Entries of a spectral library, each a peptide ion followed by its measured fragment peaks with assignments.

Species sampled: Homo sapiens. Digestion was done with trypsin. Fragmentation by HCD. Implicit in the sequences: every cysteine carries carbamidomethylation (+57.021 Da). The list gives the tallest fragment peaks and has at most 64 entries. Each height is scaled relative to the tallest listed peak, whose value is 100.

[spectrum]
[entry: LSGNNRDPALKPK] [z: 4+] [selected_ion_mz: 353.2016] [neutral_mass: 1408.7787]
MZ,height,Ion
101.071,8,
102.055,13,
110.071,54,
117.066,10,
120.081,58,
129.066,8,
129.102,100,y1-H2O
130.086,30,y1-NH3
132.080,14,
133.043,11,
136.076,21,
141.102,8,
143.082,8,
145.060,10,
147.113,44,y1
157.133,59,
159.091,18,
161.092,8,
169.097,10,
170.060,72,
173.128,16,a2
175.119,24,
185.091,8,
185.128,10,
187.107,8,
197.128,17,
214.640,8,
226.154,25,y2-H2O
234.145,15,
244.165,81,y2
249.124,8,
253.092,15,
276.100,10,
307.144,16,
321.172,10,
327.221,23,y6^2
334.150,16,
341.218,9,
349.171,10,
372.259,12,y3
380.173,8,
403.225,11,
428.249,11,
436.252,8,
436.588,15,
437.690,18,
457.278,23,
462.256,8,
485.343,9,y4
493.243,11,
500.220,7,int NNRD
516.309,16,
521.274,38,
523.265,19,
556.379,10,y5
557.231,13,
576.824,10,y10^2
591.300,8,
594.299,7,
603.345,10,
605.334,7,y11^2
644.274,31,
653.426,8,y6
966.495,8,
Estimated probability: 99%

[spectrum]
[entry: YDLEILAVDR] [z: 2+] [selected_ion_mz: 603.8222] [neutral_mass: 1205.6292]
MZ,height,Ion
119.049,2,
120.081,11,
129.103,3,
130.087,2,
136.065,2,
136.076,39,immonium Y
147.114,2,
169.134,2,
173.091,2,
175.119,28,y1
201.087,8,
201.124,9,int DL-CO
207.113,4,
215.140,10,int LE-CO
219.113,2,
229.119,4,int DL
233.092,21,
233.166,9,
243.134,23,int LE
249.161,2,
251.103,19,a2
258.146,2,
261.160,2,
272.172,3,
273.028,2,
279.098,54,b2
280.165,3,
284.009,4,
290.146,13,y2
298.177,2,
300.156,7,
313.024,2,
338.554,2,
346.175,3,
356.222,9,
358.163,10,int DLE
389.214,22,y3
392.181,18,b3
408.141,3,
453.236,3,
460.252,67,y4
463.226,2,
471.247,9,int DLEI
475.221,10,
476.208,3,
476.269,2,
493.231,8,a4
503.217,10,b4-H2O
521.226,24,b4
573.336,100,y5
589.290,3,
606.314,2,a5
616.297,3,b5-H2O
634.313,8,b5
660.392,3,
686.421,68,y6
782.373,3,
797.450,2,y7-H2O
815.463,41,y7
928.549,34,y8
947.508,9,
981.949,2,
987.591,2,
1043.574,7,y9
Estimated probability: 99%

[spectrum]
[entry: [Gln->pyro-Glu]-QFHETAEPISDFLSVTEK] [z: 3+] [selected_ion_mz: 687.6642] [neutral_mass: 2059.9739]
MZ,height,Ion
101.071,3,immonium Q
102.055,12,immonium E
110.071,5,immonium H
120.081,51,immonium F
129.102,11,y1-H2O
130.050,5,
130.086,6,y1-NH3
136.075,7,
147.112,16,y1
173.128,4,int IS-CO
175.071,3,int SD-CO
175.119,3,
183.149,37,int PI-CO
187.107,4,int SV
197.128,3,
199.180,3,
201.123,8,int IS
203.066,7,int SD
211.143,11,int PI
214.118,4,
215.139,7,
227.102,9,int EP
229.118,3,
233.164,5,int FL-CO
235.107,6,int DF-CO
243.133,6,
258.145,6,y2-H2O
261.159,3,int FL
263.102,4,int DF
276.155,8,y2
280.164,3,int PIS-H2O
298.176,7,int PIS
350.134,8,int SDF
377.202,23,y3
395.192,5,
396.164,12,b3
413.202,8,int PISD
413.671,7,b7^2
414.166,3,
462.196,6,b8^2
463.217,3,int ISDF
476.271,9,y4
497.212,3,a4
525.208,20,b4
544.271,5,
563.302,35,y5
608.244,9,b5-H2O
618.326,7,y11^2
626.254,21,b5
653.262,3,
676.386,22,y6
679.281,16,b6-H2O
697.292,25,b6
798.340,6,a7
808.321,5,b7-H2O
823.454,16,y7
826.334,100,b7
923.381,8,b8
938.480,12,y8
1007.502,4,y9-H2O
1025.512,46,y9
1036.469,4,b9
1138.595,4,y10
1238.529,6,b11
Estimated probability: 99%

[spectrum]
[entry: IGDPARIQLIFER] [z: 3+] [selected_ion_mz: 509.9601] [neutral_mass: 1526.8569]
MZ,height,Ion
110.073,6,
114.093,3,
120.074,2,
120.083,6,immonium F
129.103,5,
130.089,4,
136.078,2,
143.120,3,a2
147.113,8,
171.113,8,b2
173.130,3,
175.121,4,y1
185.166,2,
189.089,2,
217.083,3,
233.142,3,
244.165,5,
251.178,2,
260.198,3,
261.137,3,
279.148,3,
286.141,6,b3
342.133,2,
352.218,2,
384.026,2,
409.215,4,
414.916,3,y10^3
439.252,3,
451.232,3,y3
460.757,2,
494.282,2,
500.786,6,
563.231,2,
564.312,3,y4
573.345,2,y9^2
596.758,3,
597.264,4,
613.358,3,y10-NH3^2
613.851,2,
618.339,7,
621.870,100,y10^2
635.639,2,
636.889,2,
641.653,3,
646.294,2,
655.327,4,
675.367,4,
677.402,2,y5
679.381,16,y11^2
681.363,2,
699.381,2,y12-NH3^2
703.421,3,
707.894,88,y12^2
713.386,2,
731.419,11,
735.390,2,
738.397,2,
740.434,8,
802.401,3,
805.448,3,y6
816.513,2,
918.541,2,y7
1256.009,2,
1494.640,2,
Estimated probability: 99%

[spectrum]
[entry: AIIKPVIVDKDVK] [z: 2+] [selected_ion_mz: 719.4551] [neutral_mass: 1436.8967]
MZ,height,Ion
102.055,1,
109.421,1,
110.072,7,
120.081,3,
123.942,1,
129.102,100,y1-H2O
130.086,7,y1-NH3
136.076,4,
147.113,8,y1
157.098,2,
157.134,28,a2
159.091,2,
169.134,11,
175.119,3,
185.129,28,b2
197.128,18,
226.118,5,
242.186,18,
244.129,5,
246.160,1,
246.181,15,y2
249.099,1,
253.191,2,
298.212,2,b3
310.212,14,int PVI
343.197,6,y3-H2O
359.155,5,int DKD
361.206,2,y3
381.287,2,
409.279,2,b4-NH3
440.214,2,
458.225,7,int VDKD
489.302,9,y4
506.806,2,y9^2
524.307,8,int PVIVD
557.304,2,
570.854,2,y10^2
571.305,2,
593.519,2,
596.861,2,
604.330,7,y5
619.747,2,
631.145,6,
652.399,7,int PVIVDK
655.657,1,
656.867,2,
670.375,2,
703.394,7,y6
749.415,6,
767.427,14,
816.475,3,y7
866.495,11,
895.498,1,
915.541,2,
994.600,3,y9-H2O
995.591,2,
1012.604,36,y9
1140.701,2,y10
Estimated probability: 99%